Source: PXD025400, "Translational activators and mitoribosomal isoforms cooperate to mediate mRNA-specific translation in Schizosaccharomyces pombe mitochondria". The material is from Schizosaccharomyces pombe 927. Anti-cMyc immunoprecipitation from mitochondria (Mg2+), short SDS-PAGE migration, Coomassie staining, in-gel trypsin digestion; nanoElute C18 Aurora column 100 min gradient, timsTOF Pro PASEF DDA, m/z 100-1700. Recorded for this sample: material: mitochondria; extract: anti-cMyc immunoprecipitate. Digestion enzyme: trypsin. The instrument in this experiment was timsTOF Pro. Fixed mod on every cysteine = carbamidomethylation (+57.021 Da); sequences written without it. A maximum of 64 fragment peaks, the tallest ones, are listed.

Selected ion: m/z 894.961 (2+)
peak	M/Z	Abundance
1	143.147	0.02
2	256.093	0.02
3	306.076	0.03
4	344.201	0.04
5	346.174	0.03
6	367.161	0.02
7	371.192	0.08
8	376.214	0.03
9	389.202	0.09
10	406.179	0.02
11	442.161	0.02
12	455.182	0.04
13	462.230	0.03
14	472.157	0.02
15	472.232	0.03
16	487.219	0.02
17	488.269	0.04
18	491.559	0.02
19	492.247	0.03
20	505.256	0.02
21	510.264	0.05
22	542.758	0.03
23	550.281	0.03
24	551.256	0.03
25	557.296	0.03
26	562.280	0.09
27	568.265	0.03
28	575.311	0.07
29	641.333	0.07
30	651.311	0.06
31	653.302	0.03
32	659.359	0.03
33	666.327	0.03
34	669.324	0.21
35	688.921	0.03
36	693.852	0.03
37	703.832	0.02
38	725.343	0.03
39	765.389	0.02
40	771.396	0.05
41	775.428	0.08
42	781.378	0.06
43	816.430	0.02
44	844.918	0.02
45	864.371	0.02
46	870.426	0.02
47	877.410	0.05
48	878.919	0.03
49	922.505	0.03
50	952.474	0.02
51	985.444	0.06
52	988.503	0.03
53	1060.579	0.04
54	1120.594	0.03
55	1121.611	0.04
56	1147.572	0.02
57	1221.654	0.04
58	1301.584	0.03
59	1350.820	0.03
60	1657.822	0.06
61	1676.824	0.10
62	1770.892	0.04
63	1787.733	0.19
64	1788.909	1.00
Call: LPNDQTPTFSIISNNK
Confidence: probable, 90%
Calculated monoisotopic mass: 1787.9054 Da
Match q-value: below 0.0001
Observed mass: 1787.907 Da
Explained peaks: 462.230 is y4 | 575.311 is y5 | 775.428 is y7 | 922.505 is y8 | 1120.594 is y10 | 1221.654 is y11 | 568.265 is b5 | 669.324 is b6 | 557.296 is y5-18 | 781.378 is y14-17^2 | 1657.822 is y15-18 | 551.256 is b5-17 | 651.311 is b6-18 | 1788.909 is precursor | 346.174 is internal PTF
Probably co-isolated: TSSLVSNICVYADQTK, charge 2, m/z 893.44; its peaks: 389.202 is b4 | 488.269 is b5 | 562.280 is y5 | 725.343 is y6